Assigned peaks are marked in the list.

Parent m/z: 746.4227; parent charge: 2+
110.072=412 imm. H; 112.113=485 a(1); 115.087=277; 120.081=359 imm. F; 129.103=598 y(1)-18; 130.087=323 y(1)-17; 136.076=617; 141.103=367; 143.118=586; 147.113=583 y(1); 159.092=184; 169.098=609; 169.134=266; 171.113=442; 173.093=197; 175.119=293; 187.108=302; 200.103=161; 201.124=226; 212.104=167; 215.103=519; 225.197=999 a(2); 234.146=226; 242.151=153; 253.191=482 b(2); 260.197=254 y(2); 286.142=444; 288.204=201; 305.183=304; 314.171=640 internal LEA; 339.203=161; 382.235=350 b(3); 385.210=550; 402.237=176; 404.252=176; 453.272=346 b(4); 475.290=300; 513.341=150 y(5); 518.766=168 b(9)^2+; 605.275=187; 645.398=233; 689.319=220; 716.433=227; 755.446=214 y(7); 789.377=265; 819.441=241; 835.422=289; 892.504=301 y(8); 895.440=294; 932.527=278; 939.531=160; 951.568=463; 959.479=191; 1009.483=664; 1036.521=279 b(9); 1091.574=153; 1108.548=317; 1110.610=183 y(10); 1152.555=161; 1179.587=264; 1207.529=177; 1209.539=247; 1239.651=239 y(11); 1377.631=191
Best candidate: [Delta:H(2)C(2)]-LLEAFHNQGPVIK
Estimated probability: 85%
Modified residues: an acetaldehyde adduct on the N-terminus; Monoisotopic mass: 1490.8245 Da; Mass error: +4.2 ppm; Share of listed intensity explained: 36%; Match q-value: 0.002; Taxon: Homo sapiens; Observed mass: 1490.831 Da

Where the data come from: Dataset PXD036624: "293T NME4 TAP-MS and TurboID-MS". The biological material was derived from Homo sapiens. Sample conditions: strain: HEK293T; material: cells; treatment: bait: NME4. Protease for the digest: trypsin. Acquired on Q Exactive HF with HCD.